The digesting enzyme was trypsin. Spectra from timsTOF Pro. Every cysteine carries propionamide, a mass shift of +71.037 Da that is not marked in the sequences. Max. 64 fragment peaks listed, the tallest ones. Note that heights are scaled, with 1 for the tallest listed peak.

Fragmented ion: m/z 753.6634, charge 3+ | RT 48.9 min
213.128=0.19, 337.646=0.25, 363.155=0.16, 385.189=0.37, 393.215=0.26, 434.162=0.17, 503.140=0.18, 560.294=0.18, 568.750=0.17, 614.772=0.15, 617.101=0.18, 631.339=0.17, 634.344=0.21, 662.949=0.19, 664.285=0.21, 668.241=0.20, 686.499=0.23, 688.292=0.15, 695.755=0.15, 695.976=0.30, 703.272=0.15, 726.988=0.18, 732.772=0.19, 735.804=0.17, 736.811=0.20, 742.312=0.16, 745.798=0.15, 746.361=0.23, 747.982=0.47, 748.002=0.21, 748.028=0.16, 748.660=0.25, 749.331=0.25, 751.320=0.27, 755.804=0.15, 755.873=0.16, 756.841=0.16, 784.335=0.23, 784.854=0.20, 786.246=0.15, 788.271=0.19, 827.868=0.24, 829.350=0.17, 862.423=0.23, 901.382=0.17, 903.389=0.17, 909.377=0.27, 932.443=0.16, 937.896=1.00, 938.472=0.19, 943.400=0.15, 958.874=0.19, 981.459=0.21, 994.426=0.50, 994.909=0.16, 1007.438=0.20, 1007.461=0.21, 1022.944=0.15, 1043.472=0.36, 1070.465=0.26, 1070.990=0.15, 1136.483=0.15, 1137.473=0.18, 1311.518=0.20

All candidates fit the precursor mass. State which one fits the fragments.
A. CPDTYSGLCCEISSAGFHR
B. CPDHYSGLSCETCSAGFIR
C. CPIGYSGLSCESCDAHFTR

Choice C (CPIGYSGLSCESCDAHFTR). Matched b and y ions per candidate: 1 for A, 2 for B and 14 for C.

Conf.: near certain
Ions assigned:
  937.896 y16++
  994.426 y17++
  747.982 p-NH3+++
  385.189 b3+
  909.377 y15++
  749.331 b7+
  827.868 y14++
  746.361 y6+
  784.335 y13++
  862.423 b8+
  1007.438 y8+
  560.294 y4+
  903.389 y7-NH3+
  568.750 y9++
  631.339 y5+
  1136.483 y9+